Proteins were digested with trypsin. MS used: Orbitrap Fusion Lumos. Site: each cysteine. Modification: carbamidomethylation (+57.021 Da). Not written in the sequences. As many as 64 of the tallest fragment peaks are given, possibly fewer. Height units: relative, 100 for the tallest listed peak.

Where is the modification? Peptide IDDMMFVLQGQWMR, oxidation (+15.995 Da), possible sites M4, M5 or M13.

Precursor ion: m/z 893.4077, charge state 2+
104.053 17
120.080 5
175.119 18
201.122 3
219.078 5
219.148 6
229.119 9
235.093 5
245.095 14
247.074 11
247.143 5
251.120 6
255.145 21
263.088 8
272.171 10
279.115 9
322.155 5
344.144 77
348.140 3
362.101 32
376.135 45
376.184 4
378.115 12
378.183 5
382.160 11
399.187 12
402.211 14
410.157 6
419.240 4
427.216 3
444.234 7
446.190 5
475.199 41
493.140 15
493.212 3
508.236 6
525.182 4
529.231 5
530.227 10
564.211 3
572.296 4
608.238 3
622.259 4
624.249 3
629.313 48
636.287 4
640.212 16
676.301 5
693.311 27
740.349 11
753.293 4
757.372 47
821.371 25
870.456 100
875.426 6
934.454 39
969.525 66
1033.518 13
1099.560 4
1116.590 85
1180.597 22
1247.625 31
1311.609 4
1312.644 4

Agreement with y5+ at 693.311, y6+ at 821.371 and y7+ at 934.454 is found for M13 but not for M5. The site that agrees with y5+ at 693.311, y6+ at 821.371 and y7+ at 934.454 is M13 and not M4. Result: site M13, IDDMMFVLQGQWM[Oxidation]R.

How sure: high
Annotated peaks: 104.053 (imm(M)) | 120.080 (imm(F)) | 175.119 (y1+) | 201.122 (a2+) | 229.119 (b2+) | 322.155 (y2+) | 344.144 (b3+) | 362.101 (internal DDM) | 378.115 (internal DMM) | 378.183 (internal MFV) | 410.157 (internal MMF) | 444.234 (y3-CH4SO+) | 493.140 (internal DDMM) | 508.236 (y3+) | 525.182 (internal DMMF) | 572.296 (y4-CH4SO+) | 629.313 (y5-CH4SO+) | 636.287 (y4+) | 693.311 (y5+) | 753.293 (b6+) | 757.372 (y6-CH4SO+) | 821.371 (y6+) | 870.456 (y7-CH4SO+) | 934.454 (y7+) | 969.525 (y8-CH4SO+) | 1033.518 (y8+) | 1116.590 (y9-CH4SO+) | 1180.597 (y9+) | 1247.625 (y10-CH4SO+) | 1311.609 (y10+)